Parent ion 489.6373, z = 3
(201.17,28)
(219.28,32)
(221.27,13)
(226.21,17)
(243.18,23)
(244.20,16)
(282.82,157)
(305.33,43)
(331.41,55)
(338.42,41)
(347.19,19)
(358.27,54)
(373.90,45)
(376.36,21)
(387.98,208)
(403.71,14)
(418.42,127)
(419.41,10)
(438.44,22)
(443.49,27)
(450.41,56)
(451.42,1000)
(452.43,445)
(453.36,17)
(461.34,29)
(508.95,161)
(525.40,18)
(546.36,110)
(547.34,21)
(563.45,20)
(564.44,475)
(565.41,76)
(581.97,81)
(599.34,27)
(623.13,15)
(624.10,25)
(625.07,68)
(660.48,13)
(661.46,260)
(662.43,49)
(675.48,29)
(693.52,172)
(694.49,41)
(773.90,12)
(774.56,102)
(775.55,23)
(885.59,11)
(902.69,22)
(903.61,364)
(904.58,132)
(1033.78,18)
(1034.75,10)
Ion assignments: 282.82: y2++, 387.98: b4++, 418.42: b1, 419.41: b1 isotope, 443.49: b5-H2O++, 451.42: y1, 461.34: y5++, 508.95: b6++, 546.36: b2, 547.34: b2 isotope, 564.44: y2, 565.41: y2 isotope, 661.46: b3, 662.43: b3 isotope, 675.48: y3-H2O, 693.52: y3, 694.49: y3 isotope, 774.56: b4, 775.55: b4 isotope, 903.61: b5, 904.58: b5 isotope
Possible sequences:
1. [iTRAQ8plex]-LQDLELK[iTRAQ8plex] - almost certain
Modified residues: an iTRAQ 8-plex tag on the N-terminus and an iTRAQ 8-plex tag on K7; Error: -4.4 ppm; Intensity explained: 73%; Bonds covered: 6 of 6; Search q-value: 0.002; Measured neutral mass: 1465.890 Da; Residues whose order the peaks leave open: none

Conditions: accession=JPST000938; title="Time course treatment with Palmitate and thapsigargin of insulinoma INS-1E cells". Sample: Rattus rattus. Enzymatic digestion was performed using trypsin. Fragmentation by CID; spectra measured on LTQ Orbitrap Velos. Fragment m/z values are accurate only to about 0.5.